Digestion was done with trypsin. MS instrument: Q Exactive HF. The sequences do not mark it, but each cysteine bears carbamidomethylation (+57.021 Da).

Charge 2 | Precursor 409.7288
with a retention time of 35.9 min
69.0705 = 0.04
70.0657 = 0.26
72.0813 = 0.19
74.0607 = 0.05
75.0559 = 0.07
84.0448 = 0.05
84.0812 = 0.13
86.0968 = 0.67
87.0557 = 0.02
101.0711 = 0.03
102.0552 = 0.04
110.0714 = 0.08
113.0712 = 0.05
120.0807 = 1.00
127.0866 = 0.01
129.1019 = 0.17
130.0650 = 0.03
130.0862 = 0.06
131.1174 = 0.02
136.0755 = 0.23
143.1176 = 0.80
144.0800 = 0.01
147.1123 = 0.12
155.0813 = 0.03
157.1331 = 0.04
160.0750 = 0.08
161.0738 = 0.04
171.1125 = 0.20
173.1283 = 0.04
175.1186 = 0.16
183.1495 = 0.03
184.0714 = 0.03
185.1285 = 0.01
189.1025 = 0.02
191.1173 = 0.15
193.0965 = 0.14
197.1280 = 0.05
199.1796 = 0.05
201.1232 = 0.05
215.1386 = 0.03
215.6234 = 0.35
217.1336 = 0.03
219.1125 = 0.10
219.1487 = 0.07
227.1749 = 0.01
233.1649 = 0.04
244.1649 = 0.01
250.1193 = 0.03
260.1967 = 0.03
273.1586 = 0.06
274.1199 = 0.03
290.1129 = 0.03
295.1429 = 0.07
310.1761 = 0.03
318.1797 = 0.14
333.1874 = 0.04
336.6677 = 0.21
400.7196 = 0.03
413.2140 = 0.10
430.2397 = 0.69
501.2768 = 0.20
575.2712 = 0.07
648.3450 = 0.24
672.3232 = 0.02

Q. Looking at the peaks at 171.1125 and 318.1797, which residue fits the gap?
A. A difference of 147.0672 is observed; it matches phenylalanine (F), residue mass 147.0684.

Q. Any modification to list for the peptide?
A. Modifications to report: none.

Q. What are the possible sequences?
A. GIFAPGTR
Certainty: almost certain

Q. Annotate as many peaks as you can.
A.
| m/z | ion |
|---|---|
| 120.0807 | immonium F |
| 143.1176 | a2 |
| 430.2397 | y4 |
| 86.0968 | immonium L/I |
| 215.6234 | y4++ |
| 70.0657 | immonium P |
| 648.3450 | y6 |
| 501.2768 | y5 |
| 171.1125 | b2 |
| 175.1186 | y1 |
| 191.1173 | internal FA-CO |
| 318.1797 | b3 |
| 413.2140 | y4-NH3 |
| 219.1125 | internal FA |
| 74.0607 | immonium T |
| 333.1874 | y3 |
| 155.0813 | internal PG |
| 400.7196 | p-H2O++ |
| 127.0866 | internal PG-CO |

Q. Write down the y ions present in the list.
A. y1, y3, y4, y5 and y6.

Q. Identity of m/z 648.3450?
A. It is y6 at m/z 648.3450: the last 6 residues (FAPGTR), charge 1+.